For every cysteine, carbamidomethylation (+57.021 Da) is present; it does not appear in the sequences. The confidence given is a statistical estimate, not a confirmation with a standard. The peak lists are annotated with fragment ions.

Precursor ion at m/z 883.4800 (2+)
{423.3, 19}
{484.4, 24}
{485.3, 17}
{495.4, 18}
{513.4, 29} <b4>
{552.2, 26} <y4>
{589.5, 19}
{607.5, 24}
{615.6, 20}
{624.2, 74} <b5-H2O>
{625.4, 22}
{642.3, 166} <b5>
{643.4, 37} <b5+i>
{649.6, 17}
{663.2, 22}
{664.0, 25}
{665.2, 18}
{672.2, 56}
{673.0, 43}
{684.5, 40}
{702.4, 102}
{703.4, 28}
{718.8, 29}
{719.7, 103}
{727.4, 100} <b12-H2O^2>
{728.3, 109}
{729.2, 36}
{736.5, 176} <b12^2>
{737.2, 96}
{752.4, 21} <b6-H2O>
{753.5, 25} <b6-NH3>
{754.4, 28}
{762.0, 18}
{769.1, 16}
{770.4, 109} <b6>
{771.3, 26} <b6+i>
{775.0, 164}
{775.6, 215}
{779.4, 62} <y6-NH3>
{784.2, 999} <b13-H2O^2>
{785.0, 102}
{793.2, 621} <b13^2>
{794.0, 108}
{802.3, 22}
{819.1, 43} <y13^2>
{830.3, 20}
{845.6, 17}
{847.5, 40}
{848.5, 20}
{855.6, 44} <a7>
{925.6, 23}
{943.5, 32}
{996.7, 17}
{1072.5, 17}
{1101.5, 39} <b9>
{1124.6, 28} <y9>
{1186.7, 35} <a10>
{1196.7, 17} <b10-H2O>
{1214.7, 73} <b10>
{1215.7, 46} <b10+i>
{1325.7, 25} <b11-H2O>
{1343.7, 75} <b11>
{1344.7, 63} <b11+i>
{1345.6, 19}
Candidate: ERNIEKISMLEKIY
ID confidence: 0.99
Chemical formula: C78H132N20O24S; Monoisotopic mass: 1764.9444 Da; Mass error: +0.6 ppm; Matched intensity: 63%; Cleavages seen: 9 of 13; From protein: Prothrombin (F2, P00734); Residues: 435-448; Organism: Homo sapiens; Order not fixed by the main ion series: R2-I4, I7-M9

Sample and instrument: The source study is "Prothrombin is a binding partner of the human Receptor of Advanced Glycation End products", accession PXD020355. Source organism: Homo sapiens. Experimental condition: material: plasma; extract: pull-down eluate, SDS-PAGE gel band, trypsin and chymotrypsin in-gel digest; fraction: gel spot 14. The sample was digested using chymotrypsin. Tandem mass spectra were obtained on LTQ Orbitrap by means of CID fragmentation. MS2 resolution: low (0.5 m/z tolerance).